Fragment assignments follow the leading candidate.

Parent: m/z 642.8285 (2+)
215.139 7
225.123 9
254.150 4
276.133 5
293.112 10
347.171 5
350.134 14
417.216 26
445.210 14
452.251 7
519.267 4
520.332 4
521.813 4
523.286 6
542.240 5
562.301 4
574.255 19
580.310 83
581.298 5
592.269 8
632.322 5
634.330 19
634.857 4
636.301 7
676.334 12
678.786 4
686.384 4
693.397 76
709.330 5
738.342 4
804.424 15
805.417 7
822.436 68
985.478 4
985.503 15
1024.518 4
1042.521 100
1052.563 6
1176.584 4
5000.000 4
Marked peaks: a2 = 215.139, b2-H2O = 225.123, int GAF = 276.133, int YE = 293.112, int GAFA = 347.171, int GYE = 350.134, b4-H2O = 445.210, y4 = 452.251, y5 = 523.286, y6-H2O = 562.301, b5-H2O = 574.255, y6 = 580.310, b5 = 592.269, y7 = 693.397, y8-H2O = 804.424, y8-NH3 = 805.417, y8 = 822.436, y9 = 985.503, y10-H2O = 1024.518, y10 = 1042.521
Sequence: EIGYEIGAFASK
Confidence in the match: secure, 99%
Modified residues: none; Chemical formula: C59H89N13O19; Theoretical neutral mass: 1283.6398 Da; Intensity explained: 77%; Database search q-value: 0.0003; From protein: LEM domain-containing protein (EDS130_LOCUS28899, A0A815BCB0); Residues: 13-24; Neutral mass: 1283.642 Da

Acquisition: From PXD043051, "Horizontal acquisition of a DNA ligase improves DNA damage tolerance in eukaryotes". Species: Adineta vaga. Conditions of this sample: material: whole animal soluble protein extract. Proteolysis was carried out with trypsin. Recorded on timsTOF Pro.